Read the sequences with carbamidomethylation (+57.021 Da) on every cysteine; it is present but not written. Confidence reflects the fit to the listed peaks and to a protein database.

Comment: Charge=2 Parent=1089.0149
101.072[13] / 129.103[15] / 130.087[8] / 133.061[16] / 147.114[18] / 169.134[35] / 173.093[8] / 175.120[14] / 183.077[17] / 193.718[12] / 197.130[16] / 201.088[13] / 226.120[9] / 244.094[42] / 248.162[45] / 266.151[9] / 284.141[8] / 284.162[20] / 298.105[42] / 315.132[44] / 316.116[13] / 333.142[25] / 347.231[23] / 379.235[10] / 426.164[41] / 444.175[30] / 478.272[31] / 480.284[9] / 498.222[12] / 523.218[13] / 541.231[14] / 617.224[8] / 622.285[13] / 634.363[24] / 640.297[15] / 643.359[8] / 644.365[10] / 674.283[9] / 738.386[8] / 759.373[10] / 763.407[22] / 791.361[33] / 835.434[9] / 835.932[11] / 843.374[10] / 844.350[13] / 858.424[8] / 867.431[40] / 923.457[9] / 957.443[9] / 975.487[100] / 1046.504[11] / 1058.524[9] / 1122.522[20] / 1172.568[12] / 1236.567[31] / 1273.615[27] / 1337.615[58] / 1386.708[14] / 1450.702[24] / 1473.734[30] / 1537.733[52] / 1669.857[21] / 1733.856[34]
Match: EADQPVSLTNM[Oxidation]PDEGVMVTK
P(correct): 0.99
Modified residues: oxidation on M11; Mass error: +5.7 ppm; Explained intensity: 83%; Bond coverage: 16 of 19; Protein match: Interleukin-1 receptor antagonist protein (IL1RN, P18510); Position in protein: 151-170
Labelled peaks: 147.114 [y1+] | 248.162 [y2+] | 347.231 [y3+] | 478.272 [y4+] | 634.363 [y6+] | 763.407 [y7+] | 975.487 [y9+] | 1122.522 [y10+] | 1236.567 [y11+] | 1337.615 [y12+] | 1450.702 [y13+] | 1537.733 [y14+] | 1733.856 [y16+] | 867.431 [y16++] | 201.088 [b2+] | 316.116 [b3+] | 444.175 [b4+] | 541.231 [b5+] | 640.297 [b6+] | 129.103 [y1-H2O+] | 130.087 [y1-NH3+] | 1058.524 [y10-CH4SO+] | 1172.568 [y11-CH4SO+] | 1273.615 [y12-CH4SO+] | 1386.708 [y13-CH4SO+] | 1473.734 [y14-CH4SO+] | 1669.857 [y16-CH4SO+] | 835.434 [y16-CH4SO++] | 858.424 [y16-H2O++] | 183.077 [b2-H2O+] | 298.105 [b3-H2O+] | 426.164 [b4-H2O+] | 523.218 [b5-H2O+] | 622.285 [b6-H2O+] | 923.457 [b9-H2O+] | 173.093 [a2+] | 169.134 [internal-PV-CO] | 197.130 [internal-PV] | 226.120 [internal-QP] | 244.094 [internal-DQ] | 266.151 [internal-PVS-H2O] | 284.162 [internal-PVS] | 315.132 [internal-ADQ] | 498.222 [internal-PDEGV] | 101.072 [imm Q] | 835.932 [y16-CH4SO++ 13C]

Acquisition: The biological source of the sample is Homo sapiens. The sample: material: saliva; clinical group: healthy; fraction: 2. Which fragmentation method? HCD.